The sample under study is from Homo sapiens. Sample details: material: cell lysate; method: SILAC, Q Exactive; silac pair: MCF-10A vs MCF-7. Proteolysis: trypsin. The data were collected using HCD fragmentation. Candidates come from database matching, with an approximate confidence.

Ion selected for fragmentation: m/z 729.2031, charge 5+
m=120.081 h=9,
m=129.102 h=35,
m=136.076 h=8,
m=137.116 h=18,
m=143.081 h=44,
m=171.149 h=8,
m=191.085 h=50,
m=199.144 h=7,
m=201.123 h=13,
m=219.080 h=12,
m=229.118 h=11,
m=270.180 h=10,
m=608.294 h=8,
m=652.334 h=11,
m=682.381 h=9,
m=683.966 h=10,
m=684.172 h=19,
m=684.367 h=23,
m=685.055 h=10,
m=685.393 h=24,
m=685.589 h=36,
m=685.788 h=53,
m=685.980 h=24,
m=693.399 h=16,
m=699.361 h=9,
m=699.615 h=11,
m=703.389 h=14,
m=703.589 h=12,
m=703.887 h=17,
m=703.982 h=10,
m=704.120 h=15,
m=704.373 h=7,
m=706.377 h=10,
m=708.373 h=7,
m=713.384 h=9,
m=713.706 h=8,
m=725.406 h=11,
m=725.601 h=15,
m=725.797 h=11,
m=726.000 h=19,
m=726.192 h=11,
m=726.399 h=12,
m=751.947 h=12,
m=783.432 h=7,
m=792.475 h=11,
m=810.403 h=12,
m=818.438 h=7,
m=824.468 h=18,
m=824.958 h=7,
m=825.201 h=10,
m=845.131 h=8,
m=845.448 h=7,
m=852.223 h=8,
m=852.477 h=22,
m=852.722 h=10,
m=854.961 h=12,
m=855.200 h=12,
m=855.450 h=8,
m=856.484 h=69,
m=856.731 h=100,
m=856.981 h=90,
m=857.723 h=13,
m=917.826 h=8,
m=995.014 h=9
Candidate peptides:
1. SMPIRKDDEVQVVRGHYKGQQIGKVVQVYRK with an M+1 precursor (60%)
Precursor neutral mass: 3640.979 Da (M+1 peak)
What each peak is: 693.399 (y5), 792.475 (y6), 751.947 (y13^2), 685.393 (y29^5), 219.080 (b2), 713.706 (b18^3), 129.102 (y1-H2O), 818.438 (b14-H2O^2), 191.085 (a2), 725.406 (parent-H2O^5), 725.601 (parent-NH3^5), 136.076 (imm(Y)), 685.589 (y29^5 iso1), 685.788 (y29^5 iso2), 725.797 (parent-NH3^5 iso1), 726.000 (parent-NH3^5 iso2)